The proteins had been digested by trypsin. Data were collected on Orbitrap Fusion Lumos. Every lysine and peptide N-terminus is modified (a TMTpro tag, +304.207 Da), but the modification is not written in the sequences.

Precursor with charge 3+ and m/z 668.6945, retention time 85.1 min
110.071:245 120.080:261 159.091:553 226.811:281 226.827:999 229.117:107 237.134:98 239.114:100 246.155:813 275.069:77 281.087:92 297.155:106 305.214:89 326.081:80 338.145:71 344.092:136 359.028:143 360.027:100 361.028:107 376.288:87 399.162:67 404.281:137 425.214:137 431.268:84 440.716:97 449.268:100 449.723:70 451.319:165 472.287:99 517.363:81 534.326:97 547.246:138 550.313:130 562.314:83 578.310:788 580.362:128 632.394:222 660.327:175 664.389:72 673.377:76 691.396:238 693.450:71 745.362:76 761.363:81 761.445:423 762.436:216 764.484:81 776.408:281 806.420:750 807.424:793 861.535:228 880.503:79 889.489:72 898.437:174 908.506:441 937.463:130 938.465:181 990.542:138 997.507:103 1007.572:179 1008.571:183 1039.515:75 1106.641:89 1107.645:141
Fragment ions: 246.155 [y2]; 547.246 [y5]; 660.327 [y6]; 898.437 [y8]; 449.723 [y8(2+)]; 997.507 [y9]; 404.281 [b1]; 517.363 [b2]; 632.394 [b3]; 761.445 [b4]; 908.506 [b5]; 1007.572 [b6]; 1106.641 [b7]; 440.716 [y8-H2O(2+)]; 376.288 [a1]; 880.503 [a5]; 110.071 [imm H]; 120.080 [imm F]; 305.214 [whole tag]; 1008.571 [b6+i]
Matches:
- VLDEFVVHTLGEN(+0.98)AR	0.98
Modified residues: deamidation on N13; Chemical formula: C83[13C]7H143N21[15N]2O28; Calculated mass: 2003.0648 Da; Share of listed intensity explained: 32%; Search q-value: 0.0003